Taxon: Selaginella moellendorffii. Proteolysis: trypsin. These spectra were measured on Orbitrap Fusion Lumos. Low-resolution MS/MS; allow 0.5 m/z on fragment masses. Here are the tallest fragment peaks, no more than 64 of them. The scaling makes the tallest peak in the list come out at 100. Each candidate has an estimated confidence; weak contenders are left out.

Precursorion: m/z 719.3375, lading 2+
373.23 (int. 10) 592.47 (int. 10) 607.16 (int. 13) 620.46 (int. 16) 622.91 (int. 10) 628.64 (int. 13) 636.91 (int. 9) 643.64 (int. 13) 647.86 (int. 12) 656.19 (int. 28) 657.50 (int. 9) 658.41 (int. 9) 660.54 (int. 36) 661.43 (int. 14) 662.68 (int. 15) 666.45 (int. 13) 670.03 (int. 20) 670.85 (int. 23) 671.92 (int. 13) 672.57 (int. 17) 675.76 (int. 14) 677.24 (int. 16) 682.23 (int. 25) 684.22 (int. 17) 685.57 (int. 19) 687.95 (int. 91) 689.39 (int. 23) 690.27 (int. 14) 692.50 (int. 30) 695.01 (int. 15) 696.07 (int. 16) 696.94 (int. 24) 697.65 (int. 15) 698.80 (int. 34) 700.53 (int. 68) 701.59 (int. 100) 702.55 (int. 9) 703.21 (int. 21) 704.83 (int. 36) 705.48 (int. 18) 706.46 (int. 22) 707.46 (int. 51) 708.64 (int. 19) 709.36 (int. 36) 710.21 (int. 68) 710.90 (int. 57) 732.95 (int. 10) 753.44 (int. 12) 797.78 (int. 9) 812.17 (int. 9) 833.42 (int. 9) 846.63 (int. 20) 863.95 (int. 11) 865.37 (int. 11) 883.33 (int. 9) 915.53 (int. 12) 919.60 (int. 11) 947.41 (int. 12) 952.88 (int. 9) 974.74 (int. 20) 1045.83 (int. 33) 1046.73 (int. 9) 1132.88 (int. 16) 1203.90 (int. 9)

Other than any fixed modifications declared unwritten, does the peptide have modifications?
Yep: oxidation on M1.

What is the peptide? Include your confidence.
M(ox)SASAQDSDGVVVR
How sure: near certain

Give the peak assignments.
prec-H2O++ at 710.21, b7 at 707.46, y10 at 1045.83, b7-H2O at 689.39, y8 at 846.63, y9 at 974.74, b7 isotope at 708.64, y11 at 1132.88, b7-H2O isotope at 690.27, b6 at 592.47, y10 isotope at 1046.73, y12 at 1203.90

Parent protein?
RNA polymerase II subunit B1 CTD phosphatase RPAP2 homolog (SELMODRAFT_444189, D8S7Q6), residues 255 to 268 (other genes whose proteins hold it: 1).